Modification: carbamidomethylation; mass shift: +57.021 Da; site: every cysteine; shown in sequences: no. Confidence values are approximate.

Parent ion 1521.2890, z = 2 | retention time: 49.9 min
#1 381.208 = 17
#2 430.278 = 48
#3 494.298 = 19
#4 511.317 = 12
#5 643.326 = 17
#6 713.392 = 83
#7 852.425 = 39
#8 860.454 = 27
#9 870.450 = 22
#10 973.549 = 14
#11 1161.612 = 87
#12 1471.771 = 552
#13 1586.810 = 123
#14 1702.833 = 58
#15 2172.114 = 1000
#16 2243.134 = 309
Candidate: QVVALCQAPFLLDDPNVGMLFPADAIAR (probable)
Mods: only the fixed ones | Formula: C137H217N35O39S2 | Monoisotopic mass: 3040.5514 Da | Share of listed intensity explained: 97% | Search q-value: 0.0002 | Protein match: Glutamate--glyoxylate aminotransferase 1 (GGAT1, Q9LR30) | Residues: 61-88 | Taxon: Arabidopsis thaliana
Fragment annotation:
| m/z | ion |
|---|---|
| 381.21 | b4-NH3 |
| 430.28 | y4 |
| 494.30 | b5-NH3 |
| 511.32 | b5 |
| 713.39 | y7 |
| 852.43 | b8-H2O |
| 860.45 | y8 |
| 870.45 | b8 |
| 973.55 | y9 |
| 1161.61 | y11 |
| 1471.77 | y14 |
| 1586.81 | y15 |
| 2172.11 | y20 |
| 2243.13 | y21 |

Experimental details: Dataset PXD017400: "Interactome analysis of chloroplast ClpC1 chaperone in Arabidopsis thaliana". The sample was taken from Arabidopsis thaliana. Recorded for this sample: material: rosette leaf, StrepTactin affinity eluate. For digestion, trypsin was used. Data acquired on Q Exactive.